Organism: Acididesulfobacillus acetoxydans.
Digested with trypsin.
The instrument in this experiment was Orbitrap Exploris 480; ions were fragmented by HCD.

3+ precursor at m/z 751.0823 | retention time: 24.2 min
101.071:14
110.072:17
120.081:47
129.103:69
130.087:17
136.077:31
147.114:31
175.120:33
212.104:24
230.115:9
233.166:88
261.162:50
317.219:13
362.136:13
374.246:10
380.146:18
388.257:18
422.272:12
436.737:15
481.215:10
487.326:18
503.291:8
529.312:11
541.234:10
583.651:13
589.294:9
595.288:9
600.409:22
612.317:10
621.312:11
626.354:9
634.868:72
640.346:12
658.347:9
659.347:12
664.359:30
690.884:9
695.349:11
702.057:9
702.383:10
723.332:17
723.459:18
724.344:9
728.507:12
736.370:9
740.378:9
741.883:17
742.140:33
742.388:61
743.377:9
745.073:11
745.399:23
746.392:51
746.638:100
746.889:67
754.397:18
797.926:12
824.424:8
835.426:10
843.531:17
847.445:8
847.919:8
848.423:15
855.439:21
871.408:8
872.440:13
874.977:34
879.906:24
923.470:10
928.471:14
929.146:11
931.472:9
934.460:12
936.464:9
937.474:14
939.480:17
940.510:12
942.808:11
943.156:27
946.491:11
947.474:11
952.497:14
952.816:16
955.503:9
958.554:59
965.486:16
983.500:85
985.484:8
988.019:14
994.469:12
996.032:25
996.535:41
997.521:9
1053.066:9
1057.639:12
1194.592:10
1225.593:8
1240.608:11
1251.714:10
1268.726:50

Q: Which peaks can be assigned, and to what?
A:
- y1+, 147.114
- y3+, 317.219
- y4+, 388.257
- y5+, 487.326
- y6+, 600.409
- y7+, 728.507
- y8+, 843.531
- y8++, 422.272
- y9+, 958.554
- y10+, 1057.639
- y10++, 529.312
- y12+, 1268.726
- y12++, 634.868
- y16++, 874.977
- y17++, 939.480
- y18++, 996.032
- y18+++, 664.359
- y19+++, 702.057
- b2+, 261.162
- b3+, 374.246
- b4+, 503.291
- b5+, 640.346
- b6+, 754.397
- b7+, 855.439
- b8+, 983.500
- b10+, 1194.592
- b19++, 1053.066
- y1-H2O+, 129.103
- y1-NH3+, 130.087
- y12-NH3+, 1251.714
- y12-NH3++, 626.354
- y15-NH3++, 797.926
- b6-H2O+, 736.370
- b8-H2O+, 965.486
- b10-NH3++, 589.294
- b16-H2O++, 923.470
- a2+, 233.166
- a8+, 955.503
- precursor-H2O+++, 745.073
- precursor-NH3+++, 745.399
- int PN, 212.104
- int TQ, 230.115
- int HNTQ, 481.215
- Q immonium, 101.071
- H immonium, 110.072
- F immonium, 120.081
- y18++ isotope, 996.535

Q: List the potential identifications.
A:
1) FILEHNTQPNVDDKLVAGLK | firm